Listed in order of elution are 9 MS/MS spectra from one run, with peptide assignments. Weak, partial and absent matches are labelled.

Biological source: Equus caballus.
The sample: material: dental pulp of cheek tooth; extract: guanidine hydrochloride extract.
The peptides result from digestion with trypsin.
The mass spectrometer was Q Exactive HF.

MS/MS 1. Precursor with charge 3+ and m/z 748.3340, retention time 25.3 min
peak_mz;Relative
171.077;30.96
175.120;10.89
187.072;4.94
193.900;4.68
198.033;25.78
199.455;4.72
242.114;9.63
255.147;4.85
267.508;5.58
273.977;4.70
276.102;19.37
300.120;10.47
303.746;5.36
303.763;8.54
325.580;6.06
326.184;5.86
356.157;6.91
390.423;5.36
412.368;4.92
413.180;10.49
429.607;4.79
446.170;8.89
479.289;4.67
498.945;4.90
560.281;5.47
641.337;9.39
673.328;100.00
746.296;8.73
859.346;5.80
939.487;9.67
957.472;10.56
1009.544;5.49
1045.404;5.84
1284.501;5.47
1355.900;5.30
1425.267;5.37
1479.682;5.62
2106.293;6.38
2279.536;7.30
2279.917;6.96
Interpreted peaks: 673.328 y(7)+, 175.120 y(1)+, 957.472 y(10)+, 413.180 internal-P[Oxidation]GANG, 300.120 internal-P[Oxidation]GE, 242.114 internal-P[Oxidation]GA, 746.296 b(8)+, 356.157 internal-P[Oxidation]GAN, 1045.404 b(11)+, 859.346 b(9)+, 1479.682 y(16)-H2O+, 560.281 y(6)+, 187.072 b(2)+
Call: GEDGKDGSP[Oxidation]GEP[Oxidation]GANGLP[Oxidation]GAAGER (40%)
Neutral mass: 2241.980 Da

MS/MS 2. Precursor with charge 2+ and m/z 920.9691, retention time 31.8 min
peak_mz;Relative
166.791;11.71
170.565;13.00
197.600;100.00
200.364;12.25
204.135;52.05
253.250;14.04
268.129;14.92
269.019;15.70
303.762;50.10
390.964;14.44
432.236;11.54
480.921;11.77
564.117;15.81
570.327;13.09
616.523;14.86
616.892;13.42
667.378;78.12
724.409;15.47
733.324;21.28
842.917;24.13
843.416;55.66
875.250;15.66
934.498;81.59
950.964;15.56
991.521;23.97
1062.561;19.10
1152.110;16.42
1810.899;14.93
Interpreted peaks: 934.498 y(10)+, 667.378 y(7)+, 204.135 y(2)+, 842.917 y(19)++, 991.521 y(11)+, 1062.561 y(12)+, 724.409 y(8)+, 268.129 internal-GPP[Oxidation], 570.327 y(6)+
Call: VGPP[Oxidation]GPSGNAGPP[Oxidation]GPP[Oxidation]GPVGK (30%)
Neutral mass: 1839.924 Da

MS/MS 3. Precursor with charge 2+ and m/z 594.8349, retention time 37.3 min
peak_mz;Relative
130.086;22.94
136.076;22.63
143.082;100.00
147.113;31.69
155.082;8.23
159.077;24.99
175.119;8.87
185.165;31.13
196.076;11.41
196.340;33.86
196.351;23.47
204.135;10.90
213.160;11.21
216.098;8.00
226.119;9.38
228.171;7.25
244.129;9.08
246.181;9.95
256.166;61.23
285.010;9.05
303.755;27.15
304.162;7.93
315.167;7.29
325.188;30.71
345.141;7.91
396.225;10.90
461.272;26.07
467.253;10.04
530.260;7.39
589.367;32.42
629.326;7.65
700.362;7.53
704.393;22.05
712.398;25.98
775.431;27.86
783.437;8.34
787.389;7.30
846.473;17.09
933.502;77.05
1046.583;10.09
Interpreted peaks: 143.082 b(1)+, 933.502 y(9)+, 256.166 b(2)+, 589.367 y(5)+, 147.113 y(1)+, 325.188 b(3)-H2O+, 775.431 y(7)+, 461.272 y(4)+, 159.077 internal-SA, 130.086 y(1)-NH3+, 704.393 y(6)+, 846.473 y(8)+, 396.225 b(4)-H2O+, 1046.583 y(10)+, 467.253 y(9)++, 246.181 y(2)+, 244.129 internal-DK, 216.098 internal-TN, 345.141 internal-SAAD, 315.167 internal-ADK, 228.171 a(2)+
Call: [Carbamyl]-VLSAADKTNVK (85%)
Theoretical neutral mass: 1187.6510 Da; Mass error: +3.6 ppm; Bonds covered: 9 of 10; Neutral mass: 1187.655 Da

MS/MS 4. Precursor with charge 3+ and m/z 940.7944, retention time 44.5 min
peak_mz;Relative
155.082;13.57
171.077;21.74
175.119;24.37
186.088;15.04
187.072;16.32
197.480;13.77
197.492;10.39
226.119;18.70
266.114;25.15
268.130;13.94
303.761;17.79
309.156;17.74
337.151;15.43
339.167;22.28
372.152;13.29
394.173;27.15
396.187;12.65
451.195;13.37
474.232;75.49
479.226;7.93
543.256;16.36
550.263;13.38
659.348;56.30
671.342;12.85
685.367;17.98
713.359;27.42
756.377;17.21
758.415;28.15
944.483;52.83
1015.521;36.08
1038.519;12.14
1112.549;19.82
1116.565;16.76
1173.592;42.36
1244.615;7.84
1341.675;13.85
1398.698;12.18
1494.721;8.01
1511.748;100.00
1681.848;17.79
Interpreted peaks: 1511.748 y(16)+, 474.232 y(4)+, 659.348 y(6)+, 944.483 y(9)+, 1173.592 y(12)+, 1015.521 y(10)+, 758.415 y(7)+, 175.119 y(1)+, 339.167 internal-AGPP[Oxidation], 171.077 internal-P[Oxidation]G, 1112.549 y(23)++, 226.119 internal-GPA, 1681.848 y(18)+, 756.377 y(16)++, 1116.565 y(11)+, 543.256 internal-PP[Oxidation]GFQ, 187.072 b(2)+, 186.088 internal-QG, 268.130 internal-GPP[Oxidation], 1341.675 y(14)+, 155.082 internal-GP, 451.195 b(5)-H2O+, 372.152 b(4)+, 671.342 y(14)++, 396.187 internal-P[Oxidation]GPAG, 1398.698 y(15)+, 1494.721 y(16)-NH3+, 1244.615 y(13)+
Call: GEQGPAGPP[Oxidation]GFQGLP[Oxidation]GPAGTAGEVGKP[Oxidation]GER (70%)
Neutral mass: 2819.361 Da

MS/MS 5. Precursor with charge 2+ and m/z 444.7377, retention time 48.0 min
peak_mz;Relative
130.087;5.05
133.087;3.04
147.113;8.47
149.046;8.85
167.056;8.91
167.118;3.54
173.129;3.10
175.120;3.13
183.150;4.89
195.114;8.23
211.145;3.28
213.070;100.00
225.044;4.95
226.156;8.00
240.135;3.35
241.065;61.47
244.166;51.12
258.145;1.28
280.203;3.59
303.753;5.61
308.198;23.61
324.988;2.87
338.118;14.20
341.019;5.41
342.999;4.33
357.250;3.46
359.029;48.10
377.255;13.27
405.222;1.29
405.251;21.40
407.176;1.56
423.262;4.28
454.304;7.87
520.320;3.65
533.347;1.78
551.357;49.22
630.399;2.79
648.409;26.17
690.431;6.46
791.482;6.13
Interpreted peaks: 213.070 a(2)+, 241.065 b(2)+, 244.166 y(2)+, 551.357 y(5)+, 648.409 y(6)+, 308.198 internal-PPI, 405.251 internal-PPPI, 338.118 b(3)+, 147.113 y(1)+, 195.114 internal-PP, 226.156 y(2)-H2O+, 454.304 y(4)+, 130.087 y(1)-NH3+, 183.150 internal-PI-CO, 167.118 internal-PP-CO, 357.250 y(3)+, 211.145 internal-PI
Call: C[Pyro-carbamidomethyl]PPPPIPK (75%)
Neutral mass: 887.461 Da

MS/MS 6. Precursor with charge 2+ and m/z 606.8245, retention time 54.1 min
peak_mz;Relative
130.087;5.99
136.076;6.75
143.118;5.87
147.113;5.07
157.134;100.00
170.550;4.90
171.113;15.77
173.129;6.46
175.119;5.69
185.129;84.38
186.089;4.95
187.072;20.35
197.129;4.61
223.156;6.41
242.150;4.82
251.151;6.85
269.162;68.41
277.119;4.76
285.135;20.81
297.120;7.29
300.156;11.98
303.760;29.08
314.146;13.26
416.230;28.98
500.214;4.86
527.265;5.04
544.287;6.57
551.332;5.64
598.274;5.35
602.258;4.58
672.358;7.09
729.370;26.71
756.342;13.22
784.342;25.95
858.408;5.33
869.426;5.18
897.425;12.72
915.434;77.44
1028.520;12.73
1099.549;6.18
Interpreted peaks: 157.134 a(2)+, 185.129 b(2)+, 915.434 y(8)+, 269.162 y(2)+, 416.230 y(3)+, 729.370 y(6)+, 285.135 internal-FH, 187.072 internal-GE, 171.113 internal-IG, 314.146 internal-GQQ, 1028.520 y(9)+, 897.425 y(8)-H2O+, 300.156 internal-IGE, 251.151 y(2)-H2O+, 544.287 y(4)+, 1099.549 y(10)+, 143.118 internal-IG-CO, 858.408 y(7)+, 527.265 y(4)-NH3+, 186.089 internal-GQ, 242.150 internal-AIG
Call: IAIGEGQQFHL (99%)
Theoretical neutral mass: 1211.6299 Da; Mass error: +3.8 ppm; Bonds covered: 8 of 10; Neutral mass: 1211.634 Da

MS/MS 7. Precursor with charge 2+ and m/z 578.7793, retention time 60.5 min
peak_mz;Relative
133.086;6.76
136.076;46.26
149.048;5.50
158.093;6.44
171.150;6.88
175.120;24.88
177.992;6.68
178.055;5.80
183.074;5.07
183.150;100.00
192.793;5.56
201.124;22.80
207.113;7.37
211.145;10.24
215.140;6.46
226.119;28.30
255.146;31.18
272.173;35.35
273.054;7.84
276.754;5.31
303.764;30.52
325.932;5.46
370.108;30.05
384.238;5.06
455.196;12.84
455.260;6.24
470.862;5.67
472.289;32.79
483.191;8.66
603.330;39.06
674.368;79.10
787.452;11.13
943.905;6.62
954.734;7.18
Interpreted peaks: 183.150 internal-PI-CO, 674.368 y(6)+, 603.330 y(5)+, 272.173 y(2)+, 472.289 y(4)+, 255.146 y(2)-NH3+, 370.108 b(3)+, 175.120 y(1)+, 201.124 internal-TV, 455.196 a(4)+, 787.452 y(7)+, 211.145 internal-PI, 483.191 b(4)+, 273.054 b(2)+, 158.093 y(1)-NH3+, 455.260 y(4)-NH3+
Call: C[Pyro-carbamidomethyl]EPIAMTVPR (75%)
Neutral mass: 1155.544 Da

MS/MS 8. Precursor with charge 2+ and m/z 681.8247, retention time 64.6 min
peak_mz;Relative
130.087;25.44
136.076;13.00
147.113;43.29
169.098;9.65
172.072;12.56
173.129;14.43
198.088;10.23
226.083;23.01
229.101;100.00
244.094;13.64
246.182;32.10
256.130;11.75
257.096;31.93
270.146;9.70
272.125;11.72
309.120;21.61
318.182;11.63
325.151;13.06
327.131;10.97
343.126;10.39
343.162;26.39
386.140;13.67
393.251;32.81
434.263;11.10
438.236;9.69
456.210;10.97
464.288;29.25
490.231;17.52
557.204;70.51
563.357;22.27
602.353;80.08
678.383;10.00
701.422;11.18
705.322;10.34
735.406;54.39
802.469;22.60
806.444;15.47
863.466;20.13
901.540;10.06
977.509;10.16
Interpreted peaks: 229.101 a(2)+, 557.204 b(5)+, 735.406 y(7)+, 147.113 y(1)+, 393.251 y(3)+, 246.182 y(2)+, 257.096 b(2)+, 464.288 y(4)+, 343.162 internal-AGDV, 130.087 y(1)-NH3+, 226.083 internal-EN-H2O, 563.357 y(5)+, 863.466 y(9)+, 806.444 y(8)+, 386.140 b(3)+, 244.094 internal-EN, 172.072 internal-NG, 272.125 internal-GDV, 318.182 internal-VAF, 977.509 y(10)+, 678.383 y(6)+
Call: C[Pyro-carbamidomethyl]LENGAGDVAFVK (75%)
Neutral mass: 1361.635 Da

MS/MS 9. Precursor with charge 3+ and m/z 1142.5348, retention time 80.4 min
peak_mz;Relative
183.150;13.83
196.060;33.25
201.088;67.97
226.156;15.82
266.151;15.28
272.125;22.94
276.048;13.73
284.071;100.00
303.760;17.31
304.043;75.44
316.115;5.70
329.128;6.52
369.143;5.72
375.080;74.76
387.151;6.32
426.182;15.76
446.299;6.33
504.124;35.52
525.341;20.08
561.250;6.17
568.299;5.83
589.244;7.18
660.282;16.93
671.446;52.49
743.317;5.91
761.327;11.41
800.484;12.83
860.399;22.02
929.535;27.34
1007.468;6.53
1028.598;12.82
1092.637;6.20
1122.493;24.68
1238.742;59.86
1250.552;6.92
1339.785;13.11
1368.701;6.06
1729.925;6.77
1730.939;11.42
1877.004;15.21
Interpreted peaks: 304.043 b(2)+, 375.080 b(3)+, 201.088 internal-AE, 1238.742 y(11)+, 671.446 y(6)+, 504.124 b(4)+, 929.535 y(8)+, 272.125 internal-AEA, 525.341 internal-PKSLV, 660.282 internal-PPAC[Carbamidomethyl]YA, 226.156 internal-PK, 426.182 internal-PPAC[Carbamidomethyl], 266.151 internal-PPA, 1877.004 y(16)+, 276.048 a(2)+, 1339.785 y(12)+, 800.484 y(7)+, 1028.598 y(9)+, 1730.939 y(15)+ M+1, 589.244 internal-PPAC[Carbamidomethyl]Y, 1729.925 y(15)+, 329.128 internal-PAC[Carbamidomethyl], 446.299 y(4)+, 387.151 internal-AEAD, 1368.701 y(24)++, 568.299 internal-PLVEE, 316.115 internal-EAD
Call: C[Pyro-carbamidomethyl]C[Carbamidomethyl]AEADPPAC[Carbamidomethyl]YATVFDQFTPLVEEPKSLVK (40%)
Neutral mass: 3424.583 Da